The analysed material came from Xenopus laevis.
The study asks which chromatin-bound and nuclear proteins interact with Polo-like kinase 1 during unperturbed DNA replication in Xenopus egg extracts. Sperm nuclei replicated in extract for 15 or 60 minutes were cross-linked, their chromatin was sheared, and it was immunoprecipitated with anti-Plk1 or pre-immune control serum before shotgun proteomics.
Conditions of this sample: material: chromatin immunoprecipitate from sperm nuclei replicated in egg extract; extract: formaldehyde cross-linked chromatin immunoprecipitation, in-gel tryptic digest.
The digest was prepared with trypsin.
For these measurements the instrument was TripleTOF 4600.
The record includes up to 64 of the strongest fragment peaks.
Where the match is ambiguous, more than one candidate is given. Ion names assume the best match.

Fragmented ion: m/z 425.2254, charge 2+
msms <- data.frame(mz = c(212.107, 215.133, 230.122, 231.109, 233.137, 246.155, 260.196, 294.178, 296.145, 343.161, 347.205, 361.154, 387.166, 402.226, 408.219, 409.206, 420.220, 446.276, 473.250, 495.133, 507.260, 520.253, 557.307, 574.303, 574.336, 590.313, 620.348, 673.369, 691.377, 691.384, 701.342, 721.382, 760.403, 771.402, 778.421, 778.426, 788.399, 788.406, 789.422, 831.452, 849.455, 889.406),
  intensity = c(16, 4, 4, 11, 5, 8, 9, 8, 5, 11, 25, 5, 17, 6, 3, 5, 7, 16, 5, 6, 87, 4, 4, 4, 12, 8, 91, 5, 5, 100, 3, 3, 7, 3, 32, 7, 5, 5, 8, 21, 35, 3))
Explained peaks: 260.196 is y2 | 361.154 is internal LSC[+57.0215] | 420.220 is y3 | 507.260 is y4 | 620.348 is y5 | 673.369 is y6-H2O | 691.384 is y6 | 760.403 is y7-H2O | 778.421 is y7 | 849.455 is precursor
Call: ASALSC[+57.0215]LK (good, 90%)
Calculated mass: 848.4426 Da
Explained intensity: 60%
Observed mass: 848.436 Da
Residues the ladder does not order: L7-K8